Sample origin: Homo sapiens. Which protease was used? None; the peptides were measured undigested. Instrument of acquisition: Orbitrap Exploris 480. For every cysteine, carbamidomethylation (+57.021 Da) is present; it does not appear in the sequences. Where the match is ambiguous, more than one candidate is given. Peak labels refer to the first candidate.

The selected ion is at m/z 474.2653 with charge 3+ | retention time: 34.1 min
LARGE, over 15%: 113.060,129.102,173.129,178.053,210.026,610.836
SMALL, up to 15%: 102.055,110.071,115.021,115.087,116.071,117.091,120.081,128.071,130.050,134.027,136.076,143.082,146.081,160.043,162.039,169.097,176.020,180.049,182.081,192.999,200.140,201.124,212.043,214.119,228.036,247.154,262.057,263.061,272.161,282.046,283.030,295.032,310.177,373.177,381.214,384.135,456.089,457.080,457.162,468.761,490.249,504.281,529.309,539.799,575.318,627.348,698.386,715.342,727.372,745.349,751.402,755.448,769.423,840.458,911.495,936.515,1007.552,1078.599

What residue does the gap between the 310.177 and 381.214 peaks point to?
Subtraction gives 71.037, which matches the residue mass of alanine (A) (71.037).

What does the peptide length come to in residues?
Length: 14 residues.

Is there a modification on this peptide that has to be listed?
No, nothing to report.

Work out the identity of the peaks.
y1 +Y (182.081), y2 +K (310.177), y3 +A (381.214), y6 +QEL (751.402), y8 +GK (936.515), y8^2 (468.761), y9 +A (1007.552), y9^2 (504.281), y10 +A (1078.599), y10^2 (539.799), y11^2 +A (575.318), y12^2 +A (610.836), b2 +SL (201.124), b3 +A (272.161), a2 (173.129), internal-AAA (214.119), E immonium (102.055), Y immonium (136.076)

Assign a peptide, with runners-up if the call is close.
SLAAAAGKQELAKY (prob. 99%)